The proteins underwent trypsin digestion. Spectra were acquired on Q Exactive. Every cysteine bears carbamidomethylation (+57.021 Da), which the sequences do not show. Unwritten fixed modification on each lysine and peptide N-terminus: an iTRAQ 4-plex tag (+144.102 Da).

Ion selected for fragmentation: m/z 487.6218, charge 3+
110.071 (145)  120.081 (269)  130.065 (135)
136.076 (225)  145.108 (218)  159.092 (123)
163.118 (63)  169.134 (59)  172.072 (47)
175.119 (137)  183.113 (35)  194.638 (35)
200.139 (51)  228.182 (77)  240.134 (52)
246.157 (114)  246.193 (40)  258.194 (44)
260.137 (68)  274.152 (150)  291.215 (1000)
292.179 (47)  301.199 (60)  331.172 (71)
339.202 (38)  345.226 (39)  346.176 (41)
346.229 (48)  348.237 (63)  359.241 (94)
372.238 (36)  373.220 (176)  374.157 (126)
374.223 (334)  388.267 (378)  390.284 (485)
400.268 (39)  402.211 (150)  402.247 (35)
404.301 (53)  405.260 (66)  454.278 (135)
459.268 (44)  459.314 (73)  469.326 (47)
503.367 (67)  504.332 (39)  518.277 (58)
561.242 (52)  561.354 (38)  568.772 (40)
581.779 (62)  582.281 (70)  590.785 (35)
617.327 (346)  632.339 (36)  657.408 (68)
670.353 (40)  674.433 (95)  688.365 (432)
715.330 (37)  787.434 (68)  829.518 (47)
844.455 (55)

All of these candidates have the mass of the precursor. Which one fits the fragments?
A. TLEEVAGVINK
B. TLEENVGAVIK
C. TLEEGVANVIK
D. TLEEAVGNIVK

D = TLEEAVGNIVK. The number of matched b and y ions is 8 for A, 6 for B, 7 for C and 10 for D.

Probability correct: 99%
Ion assignments: cleaved tag 145.108; b1 246.157; y1 291.215; b2 359.241; y2 390.284; y3 503.367; b4 617.327; y5-NH3 657.408; b5-H2O 670.353; y5 674.433; b5 688.365; b6 787.434; b7 844.455